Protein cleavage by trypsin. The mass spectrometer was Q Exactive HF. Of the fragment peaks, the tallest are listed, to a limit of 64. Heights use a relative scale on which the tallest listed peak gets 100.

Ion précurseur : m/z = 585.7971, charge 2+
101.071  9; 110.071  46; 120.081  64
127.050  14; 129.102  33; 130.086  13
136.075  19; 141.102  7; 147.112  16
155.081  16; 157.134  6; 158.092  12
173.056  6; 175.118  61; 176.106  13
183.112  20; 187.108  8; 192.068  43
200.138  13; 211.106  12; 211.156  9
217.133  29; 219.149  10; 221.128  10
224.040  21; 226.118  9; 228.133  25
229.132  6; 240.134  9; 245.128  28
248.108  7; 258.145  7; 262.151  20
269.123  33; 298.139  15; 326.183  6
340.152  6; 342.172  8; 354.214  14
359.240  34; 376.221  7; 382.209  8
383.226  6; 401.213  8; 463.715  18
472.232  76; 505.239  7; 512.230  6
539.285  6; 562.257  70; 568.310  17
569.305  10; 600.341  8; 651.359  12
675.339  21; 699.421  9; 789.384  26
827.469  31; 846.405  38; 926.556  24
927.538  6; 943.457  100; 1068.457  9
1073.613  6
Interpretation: INPGNIGNESR, very high
Error: +0.6 ppm
Cleavages seen: 8 of 10
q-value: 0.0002
Measured neutral mass: 1169.580 Da
Matched peaks:
155.081	int. PG
158.092	y1-NH3
175.118	y1
200.138	a2
211.106	b2-NH3
228.133	b2
245.128	y2-NH3
262.151	y2
269.123	int. NPG
354.214	a4
382.209	b4
463.715	y9-NH3++
472.232	y9++
505.239	y4
562.257	y5
675.339	y6
789.384	y7
846.405	y8
943.457	y9